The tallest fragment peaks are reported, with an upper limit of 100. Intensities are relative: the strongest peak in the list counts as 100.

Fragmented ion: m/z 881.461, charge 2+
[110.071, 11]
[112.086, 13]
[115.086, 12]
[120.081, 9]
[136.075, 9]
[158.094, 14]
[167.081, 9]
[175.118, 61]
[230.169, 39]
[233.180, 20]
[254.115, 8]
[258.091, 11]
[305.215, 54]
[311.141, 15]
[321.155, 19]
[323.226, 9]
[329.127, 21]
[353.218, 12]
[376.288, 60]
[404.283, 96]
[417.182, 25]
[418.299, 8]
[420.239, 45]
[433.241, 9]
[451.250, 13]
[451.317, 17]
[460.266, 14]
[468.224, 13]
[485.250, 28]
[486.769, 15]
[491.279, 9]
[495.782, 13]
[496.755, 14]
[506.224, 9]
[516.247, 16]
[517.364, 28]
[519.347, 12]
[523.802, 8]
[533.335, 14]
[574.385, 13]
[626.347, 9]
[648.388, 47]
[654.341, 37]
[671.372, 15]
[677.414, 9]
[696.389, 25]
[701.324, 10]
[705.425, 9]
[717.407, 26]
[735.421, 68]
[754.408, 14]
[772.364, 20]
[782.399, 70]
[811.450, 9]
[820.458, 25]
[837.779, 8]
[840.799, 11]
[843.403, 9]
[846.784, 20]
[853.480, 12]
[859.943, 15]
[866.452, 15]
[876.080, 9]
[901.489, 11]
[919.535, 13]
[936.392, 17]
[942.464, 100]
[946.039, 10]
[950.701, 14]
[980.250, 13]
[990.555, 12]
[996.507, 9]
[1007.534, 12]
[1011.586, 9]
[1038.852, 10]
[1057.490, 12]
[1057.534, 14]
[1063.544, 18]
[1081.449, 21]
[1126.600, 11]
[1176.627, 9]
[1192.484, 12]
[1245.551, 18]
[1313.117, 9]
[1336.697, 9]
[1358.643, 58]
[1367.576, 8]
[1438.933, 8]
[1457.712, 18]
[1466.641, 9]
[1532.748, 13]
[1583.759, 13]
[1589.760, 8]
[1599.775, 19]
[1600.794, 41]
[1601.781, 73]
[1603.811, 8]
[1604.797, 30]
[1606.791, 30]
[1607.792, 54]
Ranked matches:
- [TMTpro]-VIGMDVAASEFYR (99%)
Monoisotopic mass: 1760.9092 Da | Explained intensity: 35% | Bonds covered: 10 of 12
Interpreted peaks: imm(R-NH3) = 112.086; imm(F) = 120.081; imm(Y) = 136.075; y1-NH3 = 158.094; y1 = 175.118; whole tag = 305.215; y2-NH3 = 321.155; a1 = 376.288; b1 = 404.283; int. IGMD = 417.182; y3-NH3 = 468.224; y3 = 485.250; b2 = 517.364; b3 = 574.385; y5 = 701.324; b4 = 705.425; y6 = 772.364; b5 = 820.458; y7 = 843.403; b6 = 919.535; y8 = 942.464; b7 = 990.555; y9 = 1057.490; y11 = 1245.551; y12 = 1358.643

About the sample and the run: The origin of the sample is Homo sapiens. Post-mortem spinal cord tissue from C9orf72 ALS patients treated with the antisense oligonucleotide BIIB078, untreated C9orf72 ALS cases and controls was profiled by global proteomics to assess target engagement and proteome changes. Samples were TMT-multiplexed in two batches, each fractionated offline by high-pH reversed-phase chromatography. Experimental condition: run type: fraction series; material: spinal cord tissue; extract: high-pH reversed-phase peptide fraction; fraction: 87. The digestion used trypsin. Fragmentation was carried out by HCD, with Orbitrap Astral as the instrument.